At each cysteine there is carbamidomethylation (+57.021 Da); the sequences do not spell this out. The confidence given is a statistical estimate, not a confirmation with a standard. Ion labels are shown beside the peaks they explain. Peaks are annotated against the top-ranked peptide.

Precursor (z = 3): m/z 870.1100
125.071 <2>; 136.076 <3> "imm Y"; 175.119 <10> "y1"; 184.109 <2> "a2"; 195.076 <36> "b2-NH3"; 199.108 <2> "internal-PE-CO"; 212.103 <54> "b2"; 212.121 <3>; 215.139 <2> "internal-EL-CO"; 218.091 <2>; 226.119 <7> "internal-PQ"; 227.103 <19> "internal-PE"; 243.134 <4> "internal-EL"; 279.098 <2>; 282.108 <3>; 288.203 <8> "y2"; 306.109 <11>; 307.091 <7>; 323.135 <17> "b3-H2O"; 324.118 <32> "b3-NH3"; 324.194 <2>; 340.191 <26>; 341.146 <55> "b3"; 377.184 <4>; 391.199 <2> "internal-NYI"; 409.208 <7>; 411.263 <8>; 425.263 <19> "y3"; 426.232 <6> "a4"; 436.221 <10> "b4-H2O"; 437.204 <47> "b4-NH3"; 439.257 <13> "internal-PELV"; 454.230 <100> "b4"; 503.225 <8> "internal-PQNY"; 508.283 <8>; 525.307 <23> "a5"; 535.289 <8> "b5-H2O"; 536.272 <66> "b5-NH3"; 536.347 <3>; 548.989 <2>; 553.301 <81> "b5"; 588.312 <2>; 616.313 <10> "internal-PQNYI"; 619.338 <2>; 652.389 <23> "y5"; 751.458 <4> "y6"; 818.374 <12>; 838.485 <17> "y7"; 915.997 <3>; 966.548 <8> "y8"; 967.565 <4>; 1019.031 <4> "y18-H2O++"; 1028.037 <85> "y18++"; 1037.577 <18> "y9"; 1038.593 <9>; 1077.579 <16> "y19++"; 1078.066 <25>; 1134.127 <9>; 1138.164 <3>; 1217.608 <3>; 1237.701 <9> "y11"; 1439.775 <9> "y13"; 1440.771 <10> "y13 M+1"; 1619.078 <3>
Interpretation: NPELVPQNYISDSLAQSVVQHLR as its M+1 isotope
Match probability: 90%
Molecular formula: C114H183N33O37
Intensity explained: 84%
Bonds covered: 14 of 22
Protein match: von Willebrand factor A domain-containing protein 8 (VWA8, A3KMH1)
Position in protein: 72-94

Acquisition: Derived from Homo sapiens. Protease for the digest: trypsin. Fragment ions were generated by HCD.